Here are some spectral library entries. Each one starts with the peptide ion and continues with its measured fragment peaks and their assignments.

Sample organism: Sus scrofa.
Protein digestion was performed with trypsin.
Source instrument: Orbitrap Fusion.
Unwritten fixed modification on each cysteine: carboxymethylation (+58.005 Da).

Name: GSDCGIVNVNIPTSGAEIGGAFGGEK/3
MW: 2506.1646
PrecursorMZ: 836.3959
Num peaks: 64
171.11 2 int. GI
173.46 4
173.49 100
177.10 3
199.11 2 int. PT
200.14 3
214.12 4 int. VN
328.16 3 int. NVN
390.20 5 y4+
414.20 2 int. PTSGA
441.24 3 int. NVNI
525.23 2
537.27 4 y5+
540.31 4
543.24 7 int. PTSGAE
563.22 2 a6+
573.20 4 b6-H2O+
591.21 5 b6+
608.30 2 y6+
615.38 2
656.33 4
662.28 2
665.33 10 y7+
670.83 2
672.27 2 b7-H2O+
680.33 2 y15-H2O++
689.34 20 y15++
699.34 4
722.35 30 y8+
746.38 2
776.40 5
780.87 2
787.31 2
846.43 2
883.43 2
886.36 2 b9-NH3+
901.44 3
903.40 4
933.46 2
935.45 2
939.46 4
964.47 7 y10+
966.45 3
970.46 6
1000.41 3 b10-NH3+
1017.44 3
1026.53 2
1031.46 2
1035.52 4 y11+
1036.51 2
1059.58 5
1068.50 2
1069.52 3
1092.53 6 y12+
1095.49 3
1113.49 5 b11-NH3+
1130.51 7 b11+
1132.53 2
1179.56 8 y13+
1183.53 3
1280.61 3 y14+
1359.65 3 y15-H2O+
1377.66 19 y15+
1397.67 3
Chance of being right: 99%